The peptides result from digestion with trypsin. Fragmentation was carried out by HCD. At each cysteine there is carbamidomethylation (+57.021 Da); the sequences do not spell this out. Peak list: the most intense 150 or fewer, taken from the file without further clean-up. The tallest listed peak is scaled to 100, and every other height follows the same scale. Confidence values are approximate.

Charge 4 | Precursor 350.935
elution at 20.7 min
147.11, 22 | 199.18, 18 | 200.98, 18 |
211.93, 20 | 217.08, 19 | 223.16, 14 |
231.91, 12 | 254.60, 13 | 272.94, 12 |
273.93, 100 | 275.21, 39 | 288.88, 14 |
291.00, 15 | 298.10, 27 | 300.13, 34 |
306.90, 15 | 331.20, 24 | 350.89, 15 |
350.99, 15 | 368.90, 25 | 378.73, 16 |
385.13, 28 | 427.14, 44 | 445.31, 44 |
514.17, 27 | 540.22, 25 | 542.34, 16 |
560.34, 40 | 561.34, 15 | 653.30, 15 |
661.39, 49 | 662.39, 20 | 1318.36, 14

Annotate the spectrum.
147.11 (y1), 217.08 (int TD), 223.16 (y4^2+), 275.21 (y2), 298.10 (int CH), 331.20 (y6^2+), 378.73 (y7-H2O^2+), 385.13 (b3), 427.14 (int CHE), 445.31 (y4), 514.17 (b4), 540.22 (int CHEL), 560.34 (y5), 561.34 (y5 isotope), 661.39 (y6), 662.39 (y6 isotope)

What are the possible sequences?
SCHELITDGLKK (0.99)

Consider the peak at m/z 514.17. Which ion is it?
m/z 514.17 is due to b4, that is, the first 4 residues (SCHE), charge 1+.

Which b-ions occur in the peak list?
b3 and b4.

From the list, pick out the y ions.
y1, y2, y4, y5 and y6.